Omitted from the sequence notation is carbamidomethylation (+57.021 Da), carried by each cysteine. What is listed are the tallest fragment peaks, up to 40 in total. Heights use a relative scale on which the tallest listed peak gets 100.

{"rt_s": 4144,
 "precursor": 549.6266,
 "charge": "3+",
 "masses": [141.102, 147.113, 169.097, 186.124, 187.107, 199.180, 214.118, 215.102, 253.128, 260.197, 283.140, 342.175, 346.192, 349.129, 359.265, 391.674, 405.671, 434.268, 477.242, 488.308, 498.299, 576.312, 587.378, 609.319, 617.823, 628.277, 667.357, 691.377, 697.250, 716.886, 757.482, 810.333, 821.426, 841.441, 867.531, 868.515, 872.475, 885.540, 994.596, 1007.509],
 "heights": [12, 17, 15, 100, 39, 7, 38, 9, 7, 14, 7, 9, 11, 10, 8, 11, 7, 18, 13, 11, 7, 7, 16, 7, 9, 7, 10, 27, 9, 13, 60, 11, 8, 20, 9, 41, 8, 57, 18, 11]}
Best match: DVVVNLWALHHSEK [80%]; or other [20%]
Neutral mass: 1645.858 Da
Identified fragments: a2 (187.107), y1 (147.113), y12^2+ (716.886), y8 (1007.509), y11^2+ (667.357), b2 (215.102), y10^2+ (617.823), y7 (821.426)

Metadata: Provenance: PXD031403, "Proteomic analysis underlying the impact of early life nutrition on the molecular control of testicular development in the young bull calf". Taxonomy: Bos taurus. Experimental condition: material: testes parenchyma. The peptides result from digestion with trypsin. Instrument: Q Exactive; fragmentation: HCD.